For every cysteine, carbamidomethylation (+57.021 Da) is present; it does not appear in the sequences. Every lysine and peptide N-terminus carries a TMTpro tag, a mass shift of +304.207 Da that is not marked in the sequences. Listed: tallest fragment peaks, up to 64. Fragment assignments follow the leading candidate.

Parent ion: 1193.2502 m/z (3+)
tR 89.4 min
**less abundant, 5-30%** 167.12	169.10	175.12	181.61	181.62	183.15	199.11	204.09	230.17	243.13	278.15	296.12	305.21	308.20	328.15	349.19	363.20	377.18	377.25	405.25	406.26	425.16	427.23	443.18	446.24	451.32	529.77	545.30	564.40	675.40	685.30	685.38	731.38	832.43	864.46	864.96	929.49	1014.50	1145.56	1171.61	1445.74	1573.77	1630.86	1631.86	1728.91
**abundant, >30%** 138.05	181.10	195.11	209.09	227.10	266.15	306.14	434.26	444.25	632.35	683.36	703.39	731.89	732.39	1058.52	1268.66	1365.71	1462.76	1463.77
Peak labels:
167.12 PP-CO internal
169.10 AP internal
175.12 y1+
181.10 PT-H2O internal
195.11 PP internal
199.11 PT internal
209.09 PE-H2O internal
227.10 PE internal
243.13 EL internal
266.15 PPA internal
305.21 whole tag
308.20 PPL internal
328.15 PET internal
363.20 PPAP internal
405.25 PPPL internal
406.26 a1+
427.23 y4-NH3+
434.26 b1+
443.18 PESE internal
444.25 y4+
529.77 y9++
545.30 y5+
632.35 b3+
675.40 a4+
683.36 y12++
685.30 PESELE internal
685.38 b4-H2O+
703.39 b4+
731.38 y6+
731.89 y13++
732.39 y13++ M+1
832.43 y7+
864.46 y16++
929.49 b6+
1058.52 y9+
1145.56 b8+
1171.61 y10+
1268.66 y11+
1365.71 y12+
1445.74 y13-NH3+
1462.76 y13+
1463.77 y13+ M+1
1630.86 y15+
1631.86 y15+ M+1
Putative peptide: EPTAPESELEGQPT(ph)PPAPPPLPETWTPTAR [fair, 65%]; alternatively EPTAPES(ph)ELEGQPTPPAPPPLPETWTPTAR [speculative, 30%]
Localization is not certain.
Organism: Homo sapiens; Observed mass: 3576.729 Da

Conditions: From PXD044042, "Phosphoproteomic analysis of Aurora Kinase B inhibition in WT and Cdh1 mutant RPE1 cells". The sample was obtained from Homo sapiens. The sample: strain: RPE1; material: cells; tmt mix: wild type and Cdh1 mutant, barasertib and untreated. Protein digestion was performed with trypsin. The mass spectrometer used was Orbitrap Eclipse, with HCD as the fragmentation method.